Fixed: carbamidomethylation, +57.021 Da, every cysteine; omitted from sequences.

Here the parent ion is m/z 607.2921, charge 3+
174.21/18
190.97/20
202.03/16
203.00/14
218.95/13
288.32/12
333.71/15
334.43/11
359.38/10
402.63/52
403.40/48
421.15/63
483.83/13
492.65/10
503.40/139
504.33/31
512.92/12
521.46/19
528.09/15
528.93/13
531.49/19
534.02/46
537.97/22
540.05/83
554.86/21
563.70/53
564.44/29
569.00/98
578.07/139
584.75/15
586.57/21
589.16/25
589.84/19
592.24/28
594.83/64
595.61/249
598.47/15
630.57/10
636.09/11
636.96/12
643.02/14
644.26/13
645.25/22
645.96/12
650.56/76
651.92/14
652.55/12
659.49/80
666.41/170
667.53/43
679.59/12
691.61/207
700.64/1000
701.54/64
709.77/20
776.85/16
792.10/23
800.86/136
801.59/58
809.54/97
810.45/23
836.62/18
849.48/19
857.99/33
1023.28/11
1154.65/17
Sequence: DSW(diox)PIDHTGLYTNIR (90%)
Cleavages seen: 7 of 14; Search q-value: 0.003
Fragment annotation:
m/z 421.15: b3+
m/z 503.40: y4+
m/z 504.33: y4+ iso1
m/z 537.97: y9++
m/z 540.05: y13+++
m/z 569.00: b10-H2O++ or y14+++
m/z 578.07: b10++
m/z 586.57: y10-H2O++
m/z 595.61: y10++
m/z 650.56: b11-H2O++
m/z 659.49: b11++
m/z 666.41: y5+
m/z 667.53: y5+ iso1
m/z 691.61: y12-H2O++
m/z 700.64: y12++
m/z 709.77: b12++
m/z 800.86: y13-H2O++ or y13-NH3++
m/z 809.54: y13++

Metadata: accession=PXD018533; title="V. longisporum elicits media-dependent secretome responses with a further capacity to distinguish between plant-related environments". Origin (species): Verticillium longisporum. Supernatant proteins precipitated with TCA/acetone, separated by 12% SDS-PAGE, lanes cut into ten slices, in-gel trypsin digestion; C18 PepMap nano-LC with LTQ Velos Pro MS/MS; Proteome Discoverer Sequest/Mascot search, spectral counting. The sample: strain: Vl43; material: culture supernatant (exoproteome); medium: simulated xylem medium; time: 4 days in test medium after 4 days pre-culture. The enzyme used for digestion was trypsin. Spectra from LTQ Orbitrap Velos, fragmentation method CID. Fragment masses are of low resolution, good to about 0.5 m/z.